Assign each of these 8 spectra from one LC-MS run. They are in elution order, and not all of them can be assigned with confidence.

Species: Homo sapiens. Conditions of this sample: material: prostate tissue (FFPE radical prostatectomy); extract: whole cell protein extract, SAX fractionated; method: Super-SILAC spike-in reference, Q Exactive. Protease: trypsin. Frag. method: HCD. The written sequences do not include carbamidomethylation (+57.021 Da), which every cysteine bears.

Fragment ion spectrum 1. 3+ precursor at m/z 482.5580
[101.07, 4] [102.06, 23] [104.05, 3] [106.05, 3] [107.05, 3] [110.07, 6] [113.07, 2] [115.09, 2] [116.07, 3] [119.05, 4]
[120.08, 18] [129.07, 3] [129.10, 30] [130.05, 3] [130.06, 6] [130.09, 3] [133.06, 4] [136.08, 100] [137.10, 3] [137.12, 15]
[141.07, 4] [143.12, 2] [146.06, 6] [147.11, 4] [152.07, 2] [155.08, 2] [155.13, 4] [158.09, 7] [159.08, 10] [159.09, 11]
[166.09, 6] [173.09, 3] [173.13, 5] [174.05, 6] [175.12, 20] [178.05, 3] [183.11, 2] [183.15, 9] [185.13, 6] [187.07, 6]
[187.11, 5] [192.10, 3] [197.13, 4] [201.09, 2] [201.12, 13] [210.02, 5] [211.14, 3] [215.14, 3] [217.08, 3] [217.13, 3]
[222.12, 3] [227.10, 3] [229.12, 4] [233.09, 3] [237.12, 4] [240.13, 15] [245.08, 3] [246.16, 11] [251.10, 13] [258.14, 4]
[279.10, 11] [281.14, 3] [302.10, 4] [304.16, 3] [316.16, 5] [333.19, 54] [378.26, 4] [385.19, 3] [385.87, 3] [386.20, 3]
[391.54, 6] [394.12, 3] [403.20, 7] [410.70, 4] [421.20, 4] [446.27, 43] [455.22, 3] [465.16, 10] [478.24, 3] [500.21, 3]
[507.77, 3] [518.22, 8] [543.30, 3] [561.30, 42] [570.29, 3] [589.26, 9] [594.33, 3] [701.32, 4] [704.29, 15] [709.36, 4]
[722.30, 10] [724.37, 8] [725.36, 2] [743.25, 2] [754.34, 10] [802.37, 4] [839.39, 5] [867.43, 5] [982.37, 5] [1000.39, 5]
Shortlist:
#1 EKYN[Deamidated]ADYDLSAR 0.99
Matched intensity: 61%
Taxon: Homo sapiens
Assigned peaks: 102.06 [a1+], 136.08 [imm. Y], 141.07 [internal-SA-H2O], 158.09 [y1-NH3+], 159.08 [internal-SA], 173.13 [internal-LS-CO], 175.12 [y1+], 183.11 [internal-LS-H2O], 187.07 [internal-N[Deamidated]A], 201.12 [internal-LS], 229.12 [internal-DL], 240.13 [b2-H2O+], 246.16 [y2+], 251.10 [internal-YN[Deamidated]-CO], 258.14 [b2+], 279.10 [internal-YN[Deamidated]], 302.10 [internal-N[Deamidated]AD], 316.16 [y3-NH3+], 333.19 [y3+], 394.12 [internal-DYD], 403.20 [b3-H2O+], 421.20 [b3+], 446.27 [y4+], 465.16 [internal-YN[Deamidated]AD], 518.22 [b4-H2O+], 561.30 [y5+], 589.26 [b5-H2O+], 704.29 [b6-H2O+], 722.30 [b6+], 724.37 [y6+], 839.39 [y7+], 982.37 [b8-H2O+], 1000.39 [b8+]

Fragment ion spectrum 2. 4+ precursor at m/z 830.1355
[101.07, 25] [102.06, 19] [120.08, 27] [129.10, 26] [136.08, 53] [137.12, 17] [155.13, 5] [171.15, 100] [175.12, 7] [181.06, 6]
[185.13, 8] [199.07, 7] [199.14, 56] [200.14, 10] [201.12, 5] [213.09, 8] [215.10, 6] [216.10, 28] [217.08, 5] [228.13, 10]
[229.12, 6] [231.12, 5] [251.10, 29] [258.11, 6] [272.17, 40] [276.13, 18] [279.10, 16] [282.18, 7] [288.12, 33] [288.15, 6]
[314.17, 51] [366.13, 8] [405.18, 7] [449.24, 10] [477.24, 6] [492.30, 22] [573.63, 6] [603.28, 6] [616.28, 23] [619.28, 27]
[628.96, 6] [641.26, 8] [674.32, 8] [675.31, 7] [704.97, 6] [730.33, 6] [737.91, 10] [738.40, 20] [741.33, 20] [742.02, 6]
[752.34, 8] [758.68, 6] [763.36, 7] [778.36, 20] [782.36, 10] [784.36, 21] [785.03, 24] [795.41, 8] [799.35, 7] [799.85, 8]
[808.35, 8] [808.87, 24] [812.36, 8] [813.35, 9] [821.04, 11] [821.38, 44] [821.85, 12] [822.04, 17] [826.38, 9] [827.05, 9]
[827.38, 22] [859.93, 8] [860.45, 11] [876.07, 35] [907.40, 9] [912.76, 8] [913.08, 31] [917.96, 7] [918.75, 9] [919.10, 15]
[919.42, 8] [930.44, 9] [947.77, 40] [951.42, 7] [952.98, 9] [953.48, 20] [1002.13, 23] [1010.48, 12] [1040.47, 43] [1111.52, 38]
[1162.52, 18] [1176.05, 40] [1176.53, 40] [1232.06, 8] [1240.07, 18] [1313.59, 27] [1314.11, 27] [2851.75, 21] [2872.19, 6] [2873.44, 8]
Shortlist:
#1 VVDYSQFQESDDADEDYGRDSGPPTKKIR 0.99
Matched intensity: 56%
Taxon: Homo sapiens
Assigned peaks: 101.07 [imm. Q], 102.06 [imm. E], 120.08 [imm. F], 136.08 [imm. Y], 171.15 [a2+], 175.12 [y1+], 199.07 [internal-ES-H2O], 199.14 [b2+], 200.14 [y3-NH3++], 215.10 [internal-VD], 216.10 [internal-SQ], 217.08 [internal-ES], 251.10 [internal-YS], 258.11 [internal-QE], 276.13 [internal-QF], 279.10 [internal-DY], 314.17 [b3+], 366.13 [internal-DYS], 405.18 [internal-FQE], 449.24 [a4+], 477.24 [b4+], 492.30 [y9++], 573.63 [y15+++], 674.32 [b6-H2O+], 675.31 [b6-NH3+], 737.91 [y13++], 784.36 [y21+++], 821.38 [b7-H2O+], 827.05 [y22+++], 827.38 [y22+++ 13C], 859.93 [y15++], 876.07 [y23+++], 918.75 [y24+++], 947.77 [y25+++], 952.98 [y17++], 953.48 [y17++ 13C], 1002.13 [y26+++], 1010.48 [y18++], 1040.47 [y27+++], 1111.52 [y20++], 1176.05 [y21++], 1240.07 [y22++], 1313.59 [y23++]

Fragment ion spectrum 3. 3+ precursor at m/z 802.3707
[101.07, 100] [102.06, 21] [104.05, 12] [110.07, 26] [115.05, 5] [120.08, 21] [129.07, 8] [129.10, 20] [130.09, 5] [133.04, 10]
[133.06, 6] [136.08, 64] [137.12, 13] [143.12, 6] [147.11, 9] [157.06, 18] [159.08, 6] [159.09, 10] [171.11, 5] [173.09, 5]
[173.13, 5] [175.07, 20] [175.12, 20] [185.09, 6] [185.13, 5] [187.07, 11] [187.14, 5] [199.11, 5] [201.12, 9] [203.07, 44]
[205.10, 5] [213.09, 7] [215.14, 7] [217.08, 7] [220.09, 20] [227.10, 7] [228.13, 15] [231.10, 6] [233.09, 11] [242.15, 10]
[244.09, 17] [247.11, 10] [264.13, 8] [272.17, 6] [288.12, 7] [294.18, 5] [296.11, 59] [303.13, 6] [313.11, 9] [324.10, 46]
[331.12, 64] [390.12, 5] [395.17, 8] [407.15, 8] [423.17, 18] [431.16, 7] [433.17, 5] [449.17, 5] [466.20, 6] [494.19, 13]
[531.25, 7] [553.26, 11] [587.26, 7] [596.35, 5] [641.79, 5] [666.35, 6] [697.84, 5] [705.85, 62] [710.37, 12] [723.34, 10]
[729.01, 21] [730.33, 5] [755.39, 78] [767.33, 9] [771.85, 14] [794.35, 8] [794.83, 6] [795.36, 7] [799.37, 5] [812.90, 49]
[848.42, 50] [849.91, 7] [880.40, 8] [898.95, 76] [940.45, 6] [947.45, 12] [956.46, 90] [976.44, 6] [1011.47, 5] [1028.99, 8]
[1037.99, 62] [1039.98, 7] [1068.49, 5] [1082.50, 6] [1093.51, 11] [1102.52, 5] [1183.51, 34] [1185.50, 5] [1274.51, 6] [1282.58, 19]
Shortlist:
#1 SDQYDTADVPTYEEVTPYRR 0.90
Matched intensity: 57%
Taxon: Homo sapiens
Assigned peaks: 101.07 [imm. Q], 102.06 [imm. E], 136.08 [imm. Y], 159.08 [internal-AD-CO], 171.11 [internal-PT-CO], 173.09 [internal-TA], 173.13 [internal-VT-CO], 175.07 [a2+], 175.12 [y1+], 187.07 [internal-AD], 199.11 [internal-PT], 201.12 [internal-VT], 203.07 [b2+], 217.08 [internal-DT], 244.09 [internal-DQ], 288.12 [internal-DTA], 303.13 [a3+], 313.11 [b3-H2O+], 331.12 [b3+], 407.15 [internal-DQY], 494.19 [b4+], 705.85 [y11++], 755.39 [y12++], 812.90 [y13++], 848.42 [y14++], 898.95 [y15++], 947.45 [y16-H2O++], 956.46 [y16++], 1028.99 [y17-H2O++], 1037.99 [y17++], 1093.51 [y18-NH3++]

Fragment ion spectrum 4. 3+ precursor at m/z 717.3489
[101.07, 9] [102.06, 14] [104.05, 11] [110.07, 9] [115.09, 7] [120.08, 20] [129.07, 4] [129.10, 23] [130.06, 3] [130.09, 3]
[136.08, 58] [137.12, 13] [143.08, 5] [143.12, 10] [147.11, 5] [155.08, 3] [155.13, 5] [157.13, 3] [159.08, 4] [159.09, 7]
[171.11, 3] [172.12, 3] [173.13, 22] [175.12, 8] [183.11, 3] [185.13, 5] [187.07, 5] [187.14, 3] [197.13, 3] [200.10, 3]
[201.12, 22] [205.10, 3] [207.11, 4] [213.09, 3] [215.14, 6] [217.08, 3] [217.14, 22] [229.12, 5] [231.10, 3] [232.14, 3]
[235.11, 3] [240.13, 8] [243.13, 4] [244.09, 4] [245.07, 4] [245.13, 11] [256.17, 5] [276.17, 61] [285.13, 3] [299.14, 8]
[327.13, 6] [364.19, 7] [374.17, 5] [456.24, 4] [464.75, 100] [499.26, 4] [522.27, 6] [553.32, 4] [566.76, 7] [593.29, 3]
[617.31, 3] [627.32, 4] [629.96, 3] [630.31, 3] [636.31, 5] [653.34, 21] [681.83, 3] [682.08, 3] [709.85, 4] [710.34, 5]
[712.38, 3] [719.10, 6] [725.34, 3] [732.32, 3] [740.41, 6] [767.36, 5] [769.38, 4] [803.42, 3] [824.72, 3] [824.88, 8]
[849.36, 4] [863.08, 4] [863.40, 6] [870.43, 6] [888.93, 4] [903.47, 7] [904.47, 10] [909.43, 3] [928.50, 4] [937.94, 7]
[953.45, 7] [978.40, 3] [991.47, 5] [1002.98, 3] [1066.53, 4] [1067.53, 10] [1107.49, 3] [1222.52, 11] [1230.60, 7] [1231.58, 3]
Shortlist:
#1 MLEKDDFLDDPGLRNDTR 0.99
Matched intensity: 43%
Taxon: Homo sapiens
Assigned peaks: 102.06 [imm. E], 104.05 [imm. M], 120.08 [imm. F], 175.12 [y1+], 217.14 [a2+], 245.13 [b2+], 276.17 [y2+], 374.17 [b3+], 456.24 [y8-NH3++], 464.75 [y8++], 499.26 [internal-LRND], 522.27 [y9++], 627.32 [y11-H2O++], 636.31 [y11++], 653.34 [internal-PGLRND], 709.85 [y12++], 732.32 [b6+], 767.36 [y13++], 824.88 [y14++], 888.93 [y15++], 928.50 [y8+], 937.94 [b16++], 953.45 [y16++], 1107.49 [b9+], 1222.52 [b10+]

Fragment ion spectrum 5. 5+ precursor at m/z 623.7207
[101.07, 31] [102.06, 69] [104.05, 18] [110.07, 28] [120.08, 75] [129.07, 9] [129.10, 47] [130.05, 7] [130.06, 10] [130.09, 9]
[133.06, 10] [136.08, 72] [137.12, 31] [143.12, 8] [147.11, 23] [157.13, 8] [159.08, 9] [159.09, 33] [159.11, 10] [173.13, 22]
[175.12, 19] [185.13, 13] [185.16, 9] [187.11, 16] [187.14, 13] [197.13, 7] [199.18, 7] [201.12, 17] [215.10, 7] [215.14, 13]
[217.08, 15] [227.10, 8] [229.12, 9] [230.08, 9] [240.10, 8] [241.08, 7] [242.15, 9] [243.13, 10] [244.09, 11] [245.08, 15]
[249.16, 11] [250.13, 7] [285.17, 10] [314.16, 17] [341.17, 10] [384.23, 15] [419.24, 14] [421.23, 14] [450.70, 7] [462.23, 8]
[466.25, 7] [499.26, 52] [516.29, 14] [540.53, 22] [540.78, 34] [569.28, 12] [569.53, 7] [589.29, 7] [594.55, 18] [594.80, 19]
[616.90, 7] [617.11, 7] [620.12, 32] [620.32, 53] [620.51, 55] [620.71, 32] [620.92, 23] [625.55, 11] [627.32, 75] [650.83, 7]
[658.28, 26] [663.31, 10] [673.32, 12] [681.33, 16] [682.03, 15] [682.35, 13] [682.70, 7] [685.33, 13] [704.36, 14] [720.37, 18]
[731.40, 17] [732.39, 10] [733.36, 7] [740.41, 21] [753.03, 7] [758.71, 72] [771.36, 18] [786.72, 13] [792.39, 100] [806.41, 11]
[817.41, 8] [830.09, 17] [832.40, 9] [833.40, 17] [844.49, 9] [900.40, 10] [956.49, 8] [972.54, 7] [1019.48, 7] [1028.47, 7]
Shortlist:
#1 RQVDQLTN[Deamidated]DKARVEVERDNLAEDIMR 0.80
Assigned peaks: 101.07 [imm. Q], 102.06 [imm. E], 104.05 [imm. M], 175.12 [y1+], 250.13 [b4++], 285.17 [b2+], 314.16 [b5++], 384.23 [b3+], 419.24 [y3+], 421.23 [b7++], 499.26 [b4+], 620.12 [prec-H2O^5], 620.32 [prec-NH3^5], 620.51 [prec-NH3^5 13C], 620.71 [prec-NH3^5 13C2], 620.92 [prec-NH3^5 13C3], 627.32 [b5+], 663.31 [y5+], 681.33 [y11++], 682.03 [y17+++], 720.37 [y18+++], 740.41 [b6+], 758.71 [y19+++], 792.39 [y20+++], 830.09 [y21+++]

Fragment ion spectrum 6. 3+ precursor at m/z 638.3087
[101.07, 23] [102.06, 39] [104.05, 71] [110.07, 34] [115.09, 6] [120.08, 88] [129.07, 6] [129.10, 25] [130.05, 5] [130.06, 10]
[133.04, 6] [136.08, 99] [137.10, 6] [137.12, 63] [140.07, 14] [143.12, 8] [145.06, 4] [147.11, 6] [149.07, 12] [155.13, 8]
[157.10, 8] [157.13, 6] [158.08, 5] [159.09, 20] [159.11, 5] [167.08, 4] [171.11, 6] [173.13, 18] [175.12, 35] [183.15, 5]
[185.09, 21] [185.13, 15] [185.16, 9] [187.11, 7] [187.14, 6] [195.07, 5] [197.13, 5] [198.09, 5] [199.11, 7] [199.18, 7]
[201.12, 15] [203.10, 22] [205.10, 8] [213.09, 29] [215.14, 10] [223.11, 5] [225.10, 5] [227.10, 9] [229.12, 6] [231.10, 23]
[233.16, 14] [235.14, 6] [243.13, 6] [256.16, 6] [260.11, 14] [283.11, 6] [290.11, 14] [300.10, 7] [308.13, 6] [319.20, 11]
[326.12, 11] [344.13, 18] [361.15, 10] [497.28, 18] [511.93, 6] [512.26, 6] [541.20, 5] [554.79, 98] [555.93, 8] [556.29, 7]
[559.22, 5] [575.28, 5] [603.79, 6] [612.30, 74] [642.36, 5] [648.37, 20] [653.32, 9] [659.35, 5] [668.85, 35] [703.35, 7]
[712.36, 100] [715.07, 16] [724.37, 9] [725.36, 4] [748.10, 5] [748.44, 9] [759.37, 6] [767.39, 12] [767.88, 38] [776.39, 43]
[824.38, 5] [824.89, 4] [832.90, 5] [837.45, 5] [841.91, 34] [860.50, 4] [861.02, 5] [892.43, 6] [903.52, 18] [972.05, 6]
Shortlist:
#1 ETMQSLN[Deamidated]DRLASYLDR 0.99
Matched intensity: 57%
Taxon: Homo sapiens
Assigned peaks: 101.07 [imm. Q], 102.06 [a1+], 104.05 [imm. M], 136.08 [imm. Y], 157.13 [internal-LA-CO], 173.13 [internal-SL-CO], 175.12 [y1+], 185.13 [internal-LA], 201.12 [internal-SL], 203.10 [a2+], 213.09 [b2-H2O+], 229.12 [internal-LN[Deamidated]], 231.10 [b2+], 260.11 [internal-MQ], 344.13 [b3-H2O+], 361.15 [internal-TMQ], 497.28 [y8++], 554.79 [y9++], 559.22 [b5-H2O+], 603.79 [y10-NH3++], 612.30 [y10++], 653.32 [y5+], 668.85 [y11++], 703.35 [y12-H2O++], 712.36 [y12++], 724.37 [y6+], 767.39 [y13-H2O++], 767.88 [y13-NH3++], 776.39 [y13++], 832.90 [y14-H2O++], 837.45 [y7+], 841.91 [y14++], 892.43 [y15++]

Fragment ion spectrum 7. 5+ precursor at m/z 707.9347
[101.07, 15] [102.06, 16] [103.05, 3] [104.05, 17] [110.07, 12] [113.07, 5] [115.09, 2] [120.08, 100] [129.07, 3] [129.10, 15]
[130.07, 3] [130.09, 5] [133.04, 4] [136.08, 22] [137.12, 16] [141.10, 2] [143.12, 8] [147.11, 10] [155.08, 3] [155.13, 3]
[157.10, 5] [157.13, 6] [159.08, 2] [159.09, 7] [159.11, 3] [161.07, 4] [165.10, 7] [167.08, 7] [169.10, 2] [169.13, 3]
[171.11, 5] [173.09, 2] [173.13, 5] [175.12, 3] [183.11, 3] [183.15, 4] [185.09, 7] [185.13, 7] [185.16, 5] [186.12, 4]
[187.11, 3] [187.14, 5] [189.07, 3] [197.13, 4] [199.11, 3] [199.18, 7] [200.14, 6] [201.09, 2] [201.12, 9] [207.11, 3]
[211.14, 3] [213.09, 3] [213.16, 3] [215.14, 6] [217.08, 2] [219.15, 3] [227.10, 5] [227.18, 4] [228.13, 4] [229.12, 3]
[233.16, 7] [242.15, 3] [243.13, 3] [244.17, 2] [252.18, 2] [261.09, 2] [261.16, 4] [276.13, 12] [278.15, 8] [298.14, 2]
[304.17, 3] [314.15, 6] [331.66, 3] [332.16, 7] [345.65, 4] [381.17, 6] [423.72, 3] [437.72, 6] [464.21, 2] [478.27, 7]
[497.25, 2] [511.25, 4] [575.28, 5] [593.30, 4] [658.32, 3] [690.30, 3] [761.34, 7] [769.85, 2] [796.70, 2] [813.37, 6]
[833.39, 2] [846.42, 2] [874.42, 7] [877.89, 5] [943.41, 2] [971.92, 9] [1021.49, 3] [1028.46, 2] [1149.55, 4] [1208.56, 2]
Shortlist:
#1 FRCPEALFQPSFLGMESCGIHETTFN[Deamidated]SIMK 0.99
Matched intensity: 69%
Assigned peaks: 101.07 [imm. Q], 102.06 [imm. E], 104.05 [imm. M], 110.07 [imm. H], 120.08 [imm. F], 129.10 [y1-H2O+], 130.09 [y1-NH3+], 133.04 [imm. C(cam)], 143.12 [internal-LG-CO], 147.11 [y1+], 157.10 [internal-PS-CO], 157.13 [internal-AL-CO], 161.07 [internal-GM-CO], 167.08 [internal-PS-H2O], 171.11 [internal-LG], 173.09 [internal-EA-CO], 173.13 [internal-SI-CO], 183.11 [internal-SI-H2O], 185.09 [internal-PS], 185.13 [internal-AL], 189.07 [internal-GM], 199.11 [internal-PE-CO], 201.09 [internal-EA], 201.12 [internal-SI], 217.08 [internal-ES], 227.10 [internal-PE], 233.16 [internal-LF-CO], 261.09 [internal-ME], 261.16 [internal-LF], 276.13 [internal-FQ], 278.15 [y2+], 298.14 [internal-PEA], 314.15 [internal-PSF-H2O], 332.16 [internal-PSF], 345.65 [b5++], 381.17 [b6++], 437.72 [b7++], 464.21 [b3+], 478.27 [y4+], 511.25 [b8++], 575.28 [b9++], 593.30 [y5+], 658.32 [b11-H2O++], 690.30 [b5+], 761.34 [b6+], 769.85 [y13++], 813.37 [y14++], 874.42 [b7+], 877.89 [y15++], 943.41 [y16++], 971.92 [y17++], 1021.49 [b8+], 1028.46 [y18++], 1149.55 [b9+], 1208.56 [y10+]

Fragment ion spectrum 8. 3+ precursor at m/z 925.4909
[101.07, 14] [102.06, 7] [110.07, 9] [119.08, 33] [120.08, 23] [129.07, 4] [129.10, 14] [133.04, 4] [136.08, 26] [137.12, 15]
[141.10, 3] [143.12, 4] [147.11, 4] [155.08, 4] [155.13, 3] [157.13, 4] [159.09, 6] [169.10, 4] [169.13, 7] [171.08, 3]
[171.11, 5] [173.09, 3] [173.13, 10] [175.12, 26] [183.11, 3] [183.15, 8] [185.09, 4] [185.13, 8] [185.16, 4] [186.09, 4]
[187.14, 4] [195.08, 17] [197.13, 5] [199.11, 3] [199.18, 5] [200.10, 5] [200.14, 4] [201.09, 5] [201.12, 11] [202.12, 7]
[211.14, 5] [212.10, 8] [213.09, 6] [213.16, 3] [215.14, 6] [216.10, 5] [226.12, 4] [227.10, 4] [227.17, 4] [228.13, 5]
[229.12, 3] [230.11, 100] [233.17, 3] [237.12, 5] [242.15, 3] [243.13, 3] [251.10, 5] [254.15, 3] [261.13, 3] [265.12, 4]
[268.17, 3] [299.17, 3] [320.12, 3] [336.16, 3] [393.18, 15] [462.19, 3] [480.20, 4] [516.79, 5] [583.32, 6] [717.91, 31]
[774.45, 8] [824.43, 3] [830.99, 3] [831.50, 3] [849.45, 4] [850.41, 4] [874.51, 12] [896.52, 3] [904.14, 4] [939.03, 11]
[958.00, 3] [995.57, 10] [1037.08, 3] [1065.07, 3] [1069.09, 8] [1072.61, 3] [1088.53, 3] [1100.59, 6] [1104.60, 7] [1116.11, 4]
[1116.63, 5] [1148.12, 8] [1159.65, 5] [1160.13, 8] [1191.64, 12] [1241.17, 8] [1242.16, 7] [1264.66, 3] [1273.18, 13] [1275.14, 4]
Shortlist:
#1 TQYSSAM[Oxidation]LESLLPGIRDLSLPPVDR 0.99
Matched intensity: 60%
Taxon: Homo sapiens
Assigned peaks: 101.07 [imm. Q], 102.06 [imm. E], 136.08 [imm. Y], 143.12 [internal-GI-CO], 155.08 [internal-PG], 169.13 [internal-PV-CO], 171.11 [internal-GI], 173.13 [internal-SL-CO], 175.12 [y1+], 183.11 [internal-SL-H2O], 183.15 [internal-LP-CO], 197.13 [internal-PV], 199.18 [internal-LL-CO], 201.12 [internal-SL], 202.12 [a2+], 211.14 [internal-LP], 212.10 [b2-H2O+], 213.09 [b2-NH3+], 215.14 [internal-LE-CO], 227.17 [internal-LL], 229.12 [internal-DL], 230.11 [b2+], 243.13 [internal-LE], 251.10 [internal-YS], 261.13 [internal-M[Oxidation]L], 268.17 [internal-LPG], 393.18 [b3+], 462.19 [b4-H2O+], 480.20 [b4+], 583.32 [y5+], 717.91 [y13++], 774.45 [y14++], 830.99 [y15++], 874.51 [y16++], 896.52 [y8+], 939.03 [y17++], 995.57 [y18++], 1037.08 [y19-CH4SO++], 1069.09 [y19++], 1072.61 [y20-CH4SO++], 1104.60 [y20++], 1148.12 [y21++], 1159.65 [y22-CH4SO++], 1191.64 [y22++], 1241.17 [y23-CH4SO++], 1264.66 [y23-NH3++], 1273.18 [y23++]